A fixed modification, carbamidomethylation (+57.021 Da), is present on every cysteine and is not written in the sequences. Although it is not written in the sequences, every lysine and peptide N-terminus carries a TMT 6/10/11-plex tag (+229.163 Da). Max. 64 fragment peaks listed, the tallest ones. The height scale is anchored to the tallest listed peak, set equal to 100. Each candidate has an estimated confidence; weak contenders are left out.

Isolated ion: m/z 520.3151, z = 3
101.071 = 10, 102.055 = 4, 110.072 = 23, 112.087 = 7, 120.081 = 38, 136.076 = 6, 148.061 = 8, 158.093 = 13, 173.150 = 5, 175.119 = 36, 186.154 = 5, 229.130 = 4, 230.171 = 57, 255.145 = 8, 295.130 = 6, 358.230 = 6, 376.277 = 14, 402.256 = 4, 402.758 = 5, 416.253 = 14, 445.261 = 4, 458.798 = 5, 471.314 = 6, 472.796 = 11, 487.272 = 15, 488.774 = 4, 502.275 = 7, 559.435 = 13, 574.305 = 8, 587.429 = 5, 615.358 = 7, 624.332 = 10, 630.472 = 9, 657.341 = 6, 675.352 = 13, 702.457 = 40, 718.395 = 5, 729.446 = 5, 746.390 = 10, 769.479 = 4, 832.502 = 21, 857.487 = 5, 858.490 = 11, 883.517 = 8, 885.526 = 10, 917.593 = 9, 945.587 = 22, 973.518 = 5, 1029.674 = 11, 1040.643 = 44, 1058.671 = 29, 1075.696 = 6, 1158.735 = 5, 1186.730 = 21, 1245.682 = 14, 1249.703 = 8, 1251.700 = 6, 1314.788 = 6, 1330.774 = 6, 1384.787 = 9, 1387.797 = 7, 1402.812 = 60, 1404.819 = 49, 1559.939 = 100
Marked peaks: immonium Q 101.071, immonium E 102.055, immonium R-NH3 112.087, y1-NH3 158.093, y1 175.119, y2-NH3 229.130, cleaved tag 230.171, b3++ 416.253, b4++ 472.796, y4 502.275, a1 559.435, b1 587.429, y5 615.358, b2 702.457, y7 857.487, b5-NH3 1040.643
Candidate sequences:
* KDELLQQAR: 0.99
Mods: only the fixed ones
Molecular formula: C62[13C]8H121N17[15N]2O20
Calculated monoisotopic mass: 1557.9244 Da
Precursor mass error: -0.6 ppm
Intensity explained: 30%
Cleavages seen: 6 of 8
Source protein: E3 ubiquitin-protein ligase AMFR (AMFR, Q9UKV5)
Position in protein: 586-594
Species: Homo sapiens
Order taken from the database: Q6-A8

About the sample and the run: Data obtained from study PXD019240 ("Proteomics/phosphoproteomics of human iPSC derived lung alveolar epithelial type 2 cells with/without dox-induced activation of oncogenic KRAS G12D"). organism=Homo sapiens. Experimental condition: strain: iPSC line with NKX2-1 GFP and SFTPC tdTomato reporters; material: iPSC-derived alveolar epithelial type 2 cells; genotype: doxycycline-inducible KRAS G12D in AAVS1; extract: whole proteome; tmt mix: doxycycline vs vehicle. Proteins were subjected to digestion with trypsin. The instrument was Q Exactive HF-X. Peaks come from MaxQuant's processed lists, in which most multiply charged fragments are given as 1+.